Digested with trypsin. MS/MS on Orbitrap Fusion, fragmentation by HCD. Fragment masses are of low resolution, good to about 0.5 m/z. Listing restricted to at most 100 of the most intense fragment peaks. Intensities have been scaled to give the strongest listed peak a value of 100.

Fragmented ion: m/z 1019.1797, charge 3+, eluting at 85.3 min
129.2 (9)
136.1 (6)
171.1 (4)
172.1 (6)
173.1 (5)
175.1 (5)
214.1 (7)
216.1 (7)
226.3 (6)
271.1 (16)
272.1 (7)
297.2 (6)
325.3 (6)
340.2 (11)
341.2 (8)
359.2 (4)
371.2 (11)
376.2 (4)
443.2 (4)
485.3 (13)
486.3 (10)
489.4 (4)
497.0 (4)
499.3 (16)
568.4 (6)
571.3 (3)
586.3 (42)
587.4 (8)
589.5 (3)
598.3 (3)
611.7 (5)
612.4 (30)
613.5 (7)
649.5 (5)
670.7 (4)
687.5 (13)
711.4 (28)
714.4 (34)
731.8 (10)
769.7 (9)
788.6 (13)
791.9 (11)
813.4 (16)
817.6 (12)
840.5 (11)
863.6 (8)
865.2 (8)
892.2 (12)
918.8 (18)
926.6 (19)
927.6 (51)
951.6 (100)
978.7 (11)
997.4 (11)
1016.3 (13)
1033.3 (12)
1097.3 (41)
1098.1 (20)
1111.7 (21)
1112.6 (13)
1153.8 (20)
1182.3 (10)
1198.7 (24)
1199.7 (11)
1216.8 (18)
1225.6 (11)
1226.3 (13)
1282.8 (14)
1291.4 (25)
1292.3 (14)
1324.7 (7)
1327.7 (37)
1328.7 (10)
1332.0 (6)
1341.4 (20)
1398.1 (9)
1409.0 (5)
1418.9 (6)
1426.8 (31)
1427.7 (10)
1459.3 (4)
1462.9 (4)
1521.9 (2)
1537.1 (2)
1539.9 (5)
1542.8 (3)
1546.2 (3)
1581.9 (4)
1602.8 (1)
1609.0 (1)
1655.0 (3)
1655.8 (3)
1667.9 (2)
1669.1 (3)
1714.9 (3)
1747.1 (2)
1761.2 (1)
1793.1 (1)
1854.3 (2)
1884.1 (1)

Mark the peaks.
376.2 [y4]; 863.6 [y9]; 1602.8 [y16]; 687.5 [b7]; 791.9 [b16 2+]; 892.2 [b18 2+ +LS]; 927.6 [b19 2+ +A]; 1097.3 [b22 2+ +PLE]; 731.8 [b22 3+]; 1153.8 [b23 2+ +L]; 769.7 [b23 3+]; 1182.3 [b24 2+ +G]; 788.6 [b24 3+]; 1225.6 [b25 2+ +S]; 817.6 [b25 3+]; 1291.4 [b26 2+ +M]; 1398.1 [b28 2+ +VN]; 1216.8 [b25-H2O 2+]; 485.3 [b10 2+ or b15 3+]; 951.6 [b10-H2O or b29 3+]

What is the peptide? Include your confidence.
GDSVSKLPKGPSENGELSAPLELGSMVNGVS
How sure: 98%
Runners-up: none in contention

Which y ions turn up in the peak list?
y4, y9 and y16.